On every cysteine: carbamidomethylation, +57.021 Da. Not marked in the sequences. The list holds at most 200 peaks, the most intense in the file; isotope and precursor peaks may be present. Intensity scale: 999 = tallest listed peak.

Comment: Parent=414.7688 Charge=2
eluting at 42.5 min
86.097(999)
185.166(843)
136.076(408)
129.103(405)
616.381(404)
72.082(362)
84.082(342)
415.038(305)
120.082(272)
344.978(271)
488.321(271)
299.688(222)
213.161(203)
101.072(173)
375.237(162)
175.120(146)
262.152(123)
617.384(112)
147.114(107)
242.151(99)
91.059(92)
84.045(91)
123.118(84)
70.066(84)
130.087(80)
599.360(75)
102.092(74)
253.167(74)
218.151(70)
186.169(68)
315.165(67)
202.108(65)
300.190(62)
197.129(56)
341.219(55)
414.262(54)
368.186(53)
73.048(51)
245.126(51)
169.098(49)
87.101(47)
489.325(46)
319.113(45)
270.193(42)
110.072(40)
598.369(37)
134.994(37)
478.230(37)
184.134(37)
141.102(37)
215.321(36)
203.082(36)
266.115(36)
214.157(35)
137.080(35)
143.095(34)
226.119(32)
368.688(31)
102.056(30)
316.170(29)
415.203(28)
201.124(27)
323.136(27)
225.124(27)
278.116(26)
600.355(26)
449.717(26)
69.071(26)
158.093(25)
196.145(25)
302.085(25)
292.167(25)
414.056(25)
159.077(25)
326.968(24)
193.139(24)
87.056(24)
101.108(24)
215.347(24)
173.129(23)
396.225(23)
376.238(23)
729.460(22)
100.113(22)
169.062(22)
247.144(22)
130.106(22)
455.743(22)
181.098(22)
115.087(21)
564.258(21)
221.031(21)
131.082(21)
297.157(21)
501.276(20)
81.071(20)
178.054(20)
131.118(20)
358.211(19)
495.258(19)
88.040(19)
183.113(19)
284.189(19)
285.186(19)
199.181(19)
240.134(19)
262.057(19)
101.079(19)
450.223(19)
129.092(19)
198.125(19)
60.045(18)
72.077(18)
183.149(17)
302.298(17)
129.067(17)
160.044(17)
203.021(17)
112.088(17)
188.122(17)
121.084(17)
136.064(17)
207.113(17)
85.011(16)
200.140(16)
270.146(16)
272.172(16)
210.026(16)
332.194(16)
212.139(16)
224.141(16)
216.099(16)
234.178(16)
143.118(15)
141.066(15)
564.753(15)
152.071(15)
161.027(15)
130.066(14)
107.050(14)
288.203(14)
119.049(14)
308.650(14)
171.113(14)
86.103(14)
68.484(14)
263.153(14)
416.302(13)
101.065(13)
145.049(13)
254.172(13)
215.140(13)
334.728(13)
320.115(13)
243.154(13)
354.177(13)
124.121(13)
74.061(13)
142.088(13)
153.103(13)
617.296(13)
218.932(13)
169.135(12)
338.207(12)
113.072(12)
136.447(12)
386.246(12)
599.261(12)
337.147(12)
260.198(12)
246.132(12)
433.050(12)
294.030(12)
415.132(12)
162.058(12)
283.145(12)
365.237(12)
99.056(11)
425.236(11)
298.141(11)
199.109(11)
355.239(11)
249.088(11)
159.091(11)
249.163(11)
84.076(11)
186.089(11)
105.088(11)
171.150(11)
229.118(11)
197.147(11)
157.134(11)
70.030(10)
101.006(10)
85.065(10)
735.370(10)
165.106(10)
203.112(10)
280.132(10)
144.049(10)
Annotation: 60.045 immonium S, 72.082 immonium V, 84.045 immonium Q-17, 86.097 immonium L/I, 87.101 immonium L/I isotope, 101.072 immonium Q, 112.088 immonium R-17, 158.093 y1-17, 173.129 internal-IS-28, 175.120 y1, 183.113 internal-IS-18, 185.166 a2, 186.169 a2 isotope, 201.124 internal-IS, 213.161 b2, 214.157 internal-IQ-28, 242.151 internal-IQ, 243.154 internal-IQ isotope, 245.126 y2-17, 246.132 y2-17 isotope, 262.152 y2, 263.153 y2 isotope, 299.688 y5-18^2, 300.190 y5-18^2 isotope, 341.219 b3, 358.211 y3-17, 365.237 y6^2, 375.237 y3, 376.238 y3 isotope, 488.321 y4, 489.325 y4 isotope, 598.369 y5-18, 616.381 y5, 617.384 y5 isotope, 729.460 y6
Best candidate: VIQIISR (0.99)
PTMs: none | Chemical formula: C37H69N11O10 | Calculated monoisotopic mass: 827.5229 Da | Error: +0.2 ppm | Matched intensity: 46% | Bond coverage: 6 of 6 | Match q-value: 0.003 | From protein: ATP-dependent Clp protease ATP-binding subunit clpA homolog (clpC, D1J7B8) | Organism: Ectocarpus siliculosus | Measured neutral mass: 827.523 Da | Order not fixed by the main ion series: none

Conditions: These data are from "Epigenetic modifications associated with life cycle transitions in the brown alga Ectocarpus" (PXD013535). The sample originates from Ectocarpus siliculosus. The sample: strain: Ec32; material: histones from isolated nuclei; extract: acid-extracted histones, SDS-PAGE gel band, protease digest. The protein sample was treated with trypsin for digestion. Tandem mass spectra were obtained on Q Exactive HF-X by means of HCD fragmentation.